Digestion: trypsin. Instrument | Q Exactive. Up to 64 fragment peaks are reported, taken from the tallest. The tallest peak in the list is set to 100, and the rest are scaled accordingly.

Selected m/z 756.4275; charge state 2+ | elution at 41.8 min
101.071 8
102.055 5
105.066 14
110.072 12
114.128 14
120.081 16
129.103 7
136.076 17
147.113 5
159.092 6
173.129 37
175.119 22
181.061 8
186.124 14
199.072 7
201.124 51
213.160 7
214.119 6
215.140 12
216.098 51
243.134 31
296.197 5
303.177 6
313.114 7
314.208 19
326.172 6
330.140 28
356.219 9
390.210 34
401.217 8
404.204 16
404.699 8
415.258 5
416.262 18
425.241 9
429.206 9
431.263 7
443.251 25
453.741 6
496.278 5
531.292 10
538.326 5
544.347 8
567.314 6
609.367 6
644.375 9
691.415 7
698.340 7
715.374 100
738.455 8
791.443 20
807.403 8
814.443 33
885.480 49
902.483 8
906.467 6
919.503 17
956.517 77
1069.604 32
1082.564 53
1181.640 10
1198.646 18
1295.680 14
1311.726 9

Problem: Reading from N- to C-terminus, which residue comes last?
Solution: Arginine, written R.

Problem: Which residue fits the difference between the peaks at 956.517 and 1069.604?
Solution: The separation is 113.087, consistent with leucine or isoleucine (L/I) at residue mass 113.084.

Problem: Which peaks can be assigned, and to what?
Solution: 102.055 -> immonium E, 173.129 -> a2+, 175.119 -> y1+, 201.124 -> b2+, 213.160 -> int(VL), 215.140 -> int(LE-CO), 216.098 -> int(SGA), 243.134 -> int(LE), 296.197 -> b3-H2O+, 303.177 -> y3+, 314.208 -> b3+, 326.172 -> int(PLD), 356.219 -> int(LEI), 390.210 -> y4+, 415.258 -> a4+, 425.241 -> b4-H2O+, 443.251 -> b4+, 538.326 -> b5-H2O+, 609.367 -> b6-H2O+, 715.374 -> y7+, 814.443 -> y8+, 885.480 -> y9+, 956.517 -> y10+, 1069.604 -> y11+, 1198.646 -> y12+, 1311.726 -> y13+

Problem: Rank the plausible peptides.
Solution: TVLEIAAVPLDSGAR [99%]

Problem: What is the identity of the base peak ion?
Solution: The peak at m/z 715.374 is y7+: the last 7 residues (PLDSGAR), charge 1+.

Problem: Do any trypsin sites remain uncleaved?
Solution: None were missed.

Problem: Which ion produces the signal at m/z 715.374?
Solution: Assignment for m/z 715.374: y7+, i.e. the last 7 residues (PLDSGAR), charge 1+.

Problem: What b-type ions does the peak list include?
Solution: b2, b3 and b4.